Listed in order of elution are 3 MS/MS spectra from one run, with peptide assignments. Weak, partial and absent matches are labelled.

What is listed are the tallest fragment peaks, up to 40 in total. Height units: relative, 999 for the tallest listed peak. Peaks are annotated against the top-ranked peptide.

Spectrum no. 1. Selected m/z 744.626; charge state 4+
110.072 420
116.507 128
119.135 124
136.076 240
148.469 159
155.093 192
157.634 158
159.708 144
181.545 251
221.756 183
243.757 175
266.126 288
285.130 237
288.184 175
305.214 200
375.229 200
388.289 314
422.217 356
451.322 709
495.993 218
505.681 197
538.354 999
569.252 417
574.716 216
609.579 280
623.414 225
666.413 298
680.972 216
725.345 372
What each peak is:
451.32: y1 +K(tmtpro)
538.35: y2 +S
666.41: y3 +Q
266.13: b2 +HQ
422.22: b4 +GV
569.25: b5 +M(ox)
285.13: b5++
725.35: b7 +VG
110.07: imm. H
136.08: imm. Y
305.21: whole tag
Ranked matches:
* HQGVM(ox)VGMGQK(tmtpro)DSYVGDEAQSK(tmtpro) (90%)
Modified residues: oxidation on M5, a TMTpro tag on K11 and a TMTpro tag on K22
Matched intensity: 56%

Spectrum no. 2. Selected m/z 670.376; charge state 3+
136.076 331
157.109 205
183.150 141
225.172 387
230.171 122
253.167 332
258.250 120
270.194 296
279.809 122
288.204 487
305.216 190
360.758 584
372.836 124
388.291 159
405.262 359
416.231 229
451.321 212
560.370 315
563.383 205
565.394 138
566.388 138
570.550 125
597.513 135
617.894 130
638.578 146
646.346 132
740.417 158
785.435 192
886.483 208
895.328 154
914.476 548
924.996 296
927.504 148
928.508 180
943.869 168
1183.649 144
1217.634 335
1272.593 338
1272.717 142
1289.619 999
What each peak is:
451.32: y1 +K(tmtpro)
360.76: y3++ +LR
740.42: y10++
270.19: b2 +RL
785.44: b7
914.48: b8 +E
1289.62: b11 +YPD
253.17: b2-NH3
416.23: b3-NH3
1272.59: b11-NH3
405.26: a3
886.48: a8
136.08: imm. Y
305.22: whole tag
Ranked matches:
* RLYPPSAEYPDLRK(tmtpro) (80%)

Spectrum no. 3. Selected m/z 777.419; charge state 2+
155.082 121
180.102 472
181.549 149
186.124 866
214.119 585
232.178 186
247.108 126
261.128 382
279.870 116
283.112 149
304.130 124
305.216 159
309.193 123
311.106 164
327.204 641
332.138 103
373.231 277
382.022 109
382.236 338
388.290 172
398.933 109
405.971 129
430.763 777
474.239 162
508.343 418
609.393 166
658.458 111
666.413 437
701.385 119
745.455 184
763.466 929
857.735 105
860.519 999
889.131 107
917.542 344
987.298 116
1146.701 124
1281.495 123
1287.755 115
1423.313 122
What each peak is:
508.34: y2 +GK(tmtpro)
609.39: y3 +T
666.41: y4 +G
763.47: y5 +P
860.52: y6 +P
430.76: y6++
917.54: y7 +G
214.12: b2 +NV
327.20: b3 +L
474.24: b4 +M(ox)
745.46: y5-H2O
309.19: b3-H2O
186.12: a2
155.08: int(GP)
261.13: int(LM(ox))
283.11: int(M(ox)Y-CO)
311.11: int(M(ox)Y)
305.22: whole tag
Ranked matches:
* NVLM(ox)YGPPGTGK(tmtpro) (99%)
Modified residues: oxidation on M4 and a TMTpro tag on K12
Matched intensity: 69%

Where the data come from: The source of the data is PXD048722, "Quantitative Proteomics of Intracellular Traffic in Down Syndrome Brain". The biological material was derived from Mus musculus. The sample: strain: Ts65Dn x B6C3F1 offspring; material: cerebral cortex synaptic fraction; extract: Triton-insoluble synaptic fraction. Proteolysis was carried out with trypsin. Instrument of acquisition: Orbitrap Fusion.